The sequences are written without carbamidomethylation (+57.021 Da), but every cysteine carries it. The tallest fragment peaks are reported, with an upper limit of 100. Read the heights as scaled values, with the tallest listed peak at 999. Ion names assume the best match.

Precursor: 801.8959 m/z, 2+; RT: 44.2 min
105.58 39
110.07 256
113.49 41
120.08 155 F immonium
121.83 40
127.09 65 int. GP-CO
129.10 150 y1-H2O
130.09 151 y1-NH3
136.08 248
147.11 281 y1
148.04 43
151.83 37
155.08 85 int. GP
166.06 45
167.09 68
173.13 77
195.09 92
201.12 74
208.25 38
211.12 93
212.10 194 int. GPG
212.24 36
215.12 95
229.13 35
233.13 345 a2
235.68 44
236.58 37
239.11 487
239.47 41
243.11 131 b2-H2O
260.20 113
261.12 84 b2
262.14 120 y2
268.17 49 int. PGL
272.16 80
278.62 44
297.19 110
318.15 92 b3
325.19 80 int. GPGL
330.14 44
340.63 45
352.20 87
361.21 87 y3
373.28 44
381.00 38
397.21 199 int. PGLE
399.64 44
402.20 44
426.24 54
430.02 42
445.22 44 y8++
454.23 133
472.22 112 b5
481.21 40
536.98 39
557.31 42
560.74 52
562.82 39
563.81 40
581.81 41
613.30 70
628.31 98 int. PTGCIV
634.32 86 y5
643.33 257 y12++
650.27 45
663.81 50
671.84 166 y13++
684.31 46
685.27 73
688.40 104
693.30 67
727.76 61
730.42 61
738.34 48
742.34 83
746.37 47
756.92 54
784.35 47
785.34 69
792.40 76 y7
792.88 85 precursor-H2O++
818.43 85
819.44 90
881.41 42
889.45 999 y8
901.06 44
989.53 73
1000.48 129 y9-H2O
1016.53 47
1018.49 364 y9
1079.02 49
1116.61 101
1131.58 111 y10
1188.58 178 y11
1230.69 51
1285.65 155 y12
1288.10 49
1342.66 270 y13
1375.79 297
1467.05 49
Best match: (ac)-AFGPGLEPTGCIVDK, probability 0.99
PTMs: acetylation on the N-terminus
Monoisotopic mass: 1601.7759 Da
Precursor mass error: +0.8 ppm
Share of listed intensity explained: 51%
Bond coverage: 11 of 14
Species: Homo sapiens

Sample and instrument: Source species: Homo sapiens. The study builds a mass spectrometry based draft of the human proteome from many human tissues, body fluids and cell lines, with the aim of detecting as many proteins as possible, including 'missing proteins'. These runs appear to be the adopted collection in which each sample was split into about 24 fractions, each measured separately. enzyme=trypsin. Ions fragmented via HCD.